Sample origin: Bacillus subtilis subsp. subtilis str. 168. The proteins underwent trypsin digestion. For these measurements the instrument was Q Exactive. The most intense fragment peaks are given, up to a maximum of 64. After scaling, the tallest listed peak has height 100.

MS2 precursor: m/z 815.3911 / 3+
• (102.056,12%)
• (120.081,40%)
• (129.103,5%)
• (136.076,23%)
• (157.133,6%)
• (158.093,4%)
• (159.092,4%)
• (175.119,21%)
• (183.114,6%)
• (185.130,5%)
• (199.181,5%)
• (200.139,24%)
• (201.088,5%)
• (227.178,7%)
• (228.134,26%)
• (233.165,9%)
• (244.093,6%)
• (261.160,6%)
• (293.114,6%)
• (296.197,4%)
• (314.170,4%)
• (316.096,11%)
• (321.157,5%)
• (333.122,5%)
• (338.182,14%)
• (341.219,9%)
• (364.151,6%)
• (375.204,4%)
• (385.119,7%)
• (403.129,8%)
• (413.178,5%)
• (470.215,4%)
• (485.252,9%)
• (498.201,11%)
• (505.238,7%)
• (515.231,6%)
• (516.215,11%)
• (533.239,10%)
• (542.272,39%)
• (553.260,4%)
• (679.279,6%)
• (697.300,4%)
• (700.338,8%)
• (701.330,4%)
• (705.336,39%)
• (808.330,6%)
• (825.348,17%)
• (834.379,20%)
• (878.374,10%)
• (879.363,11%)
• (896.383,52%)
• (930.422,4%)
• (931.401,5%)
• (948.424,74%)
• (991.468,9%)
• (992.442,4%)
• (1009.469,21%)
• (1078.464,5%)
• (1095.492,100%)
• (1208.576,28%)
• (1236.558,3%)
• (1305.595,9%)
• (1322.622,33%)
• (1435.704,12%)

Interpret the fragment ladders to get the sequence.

Precursor (3+) at m/z 815.3911: neutral mass 2443.151 Da.

Here is the y series, read from the C-terminus and starting from water plus a proton (19.018):
y1 175.119: +156.101 = R
y2 338.182: +163.063 = Y
y3 485.252: +147.070 = F
y4 542.272: +57.020 = G
y5 705.336: +163.064 = Y
y6 834.379: +129.043 = E
y7 948.424: +114.045 = N
y8 1095.492: +147.068 = F
y9 1208.576: +113.084 = L/I
y10 1322.622: +114.046 = N
y11 1435.704: +113.082 = L/I
Remaining mass between the last y ion and MH+: 1008.45 = a gap that this step does not resolve

b series, N-terminal end first, starting from the mass of a proton (1.007):
b ion 333.122: +332.115 = a gap that this step does not resolve
b ion 533.239: +200.117 = possibly L/I + S, or T + V
b ion 825.348: +292.109 = possibly E + Y
b ion 896.383: +71.035 = A
b ion 1009.469: +113.086 = L/I

Partial sequence: [332.115][200.117][292.109]ALLNLFNEYGFYR. Mass does not tell L from I, so L stands for either.

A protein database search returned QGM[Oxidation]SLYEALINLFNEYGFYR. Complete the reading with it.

- QGM[Oxidation]: calculated 332.115, observed 332.115
- SL: calculated 200.116, observed 200.117
- YE: calculated 292.106, observed 292.109
Whole peptide: calculated 2443.152 Da, measured 2443.151.

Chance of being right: 0.99
Peak labels:
102.056: imm. E
120.081: imm. F
136.076: imm. Y
157.133: internal-AL-28
158.093: a2
175.119: y1
185.130: internal-AL
199.181: internal-LI-28
200.139: internal-IN-28
201.088: internal-EA
227.178: internal-LI
228.134: internal-IN
233.165: internal-LF-28
244.093: internal-NE
261.160: internal-LF
293.114: internal-YE
314.170: internal-EAL
316.096: b3-17
321.157: y2-17
333.122: b3
338.182: y2
341.219: internal-LIN
364.151: internal-YEA
375.204: internal-NLF
403.129: b4-17
485.252: y3
515.231: b5-18
516.215: b5-17
533.239: b5
542.272: y4
679.279: b6-17
705.336: y5
825.348: b7
834.379: y6
878.374: b8-18
879.363: b8-17
896.383: b8
931.401: y7-17
948.424: y7
992.442: b9-17
1009.469: b9
1078.464: y8-17
1095.492: y8
1208.576: y9
1305.595: y10-17
1322.622: y10
1435.704: y11